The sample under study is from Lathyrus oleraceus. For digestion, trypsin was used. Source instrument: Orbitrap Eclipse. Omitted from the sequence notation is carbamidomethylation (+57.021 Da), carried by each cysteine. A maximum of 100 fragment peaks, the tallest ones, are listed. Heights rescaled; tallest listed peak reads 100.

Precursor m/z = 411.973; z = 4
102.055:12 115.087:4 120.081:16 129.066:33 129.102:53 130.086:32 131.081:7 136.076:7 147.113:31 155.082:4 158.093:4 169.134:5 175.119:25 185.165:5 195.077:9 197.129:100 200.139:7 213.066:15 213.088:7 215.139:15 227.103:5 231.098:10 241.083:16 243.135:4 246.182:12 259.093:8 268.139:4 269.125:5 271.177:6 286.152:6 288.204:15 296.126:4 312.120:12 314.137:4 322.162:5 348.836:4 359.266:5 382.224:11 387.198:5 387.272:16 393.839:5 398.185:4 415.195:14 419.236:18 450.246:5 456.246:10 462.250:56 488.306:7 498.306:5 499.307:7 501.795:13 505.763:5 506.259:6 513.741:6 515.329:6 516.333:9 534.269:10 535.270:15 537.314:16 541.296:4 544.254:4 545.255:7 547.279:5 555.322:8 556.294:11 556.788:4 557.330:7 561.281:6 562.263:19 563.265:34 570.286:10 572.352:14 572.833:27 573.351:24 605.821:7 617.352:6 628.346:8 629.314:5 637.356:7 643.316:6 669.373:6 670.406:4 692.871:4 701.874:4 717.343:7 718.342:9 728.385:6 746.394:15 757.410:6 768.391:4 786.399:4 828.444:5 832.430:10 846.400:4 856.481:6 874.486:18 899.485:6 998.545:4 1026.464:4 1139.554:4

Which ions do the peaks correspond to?
129.102 [y1-H2O]; 130.086 [y1-NH3]; 147.113 [y1]; 572.833 [y10^2]; 874.486 [y7]; 537.314 [y9^2]; 215.139 [a2]; 746.394 [y6]; 501.795 [y8^2]; 102.055 [a1]; 246.182 [y2]; 382.224 [y10^3]; 570.286 [b10-H2O^2]; 628.346 [y11-H2O^2]; 488.306 [y4]; 637.356 [y11^2]; 617.352 [y5]; 506.259 [b9-NH3^2]; 899.485 [b8]; 271.177 [int. AAK]; 856.481 [y7-H2O]; 728.385 [y6-H2O]; 450.246 [b8^2]; 359.266 [y3]; 505.763 [b9-H2O^2]; 701.874 [y12^2]; 243.135 [b2]; 1139.554 [b10-H2O]; 692.871 [y12-H2O^2]

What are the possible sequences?
EIEEAAKKEEELVK (0.99)
Likely interfering peptide: EREFPGQVLR/3 at m/z 410.89, with 175.119 [y1]; 286.152 [b2]; 288.204 [y2]; 387.272 [y3]; 415.195 [b3]; 515.329 [y4]; 562.263 [b4]; 572.352 [y5]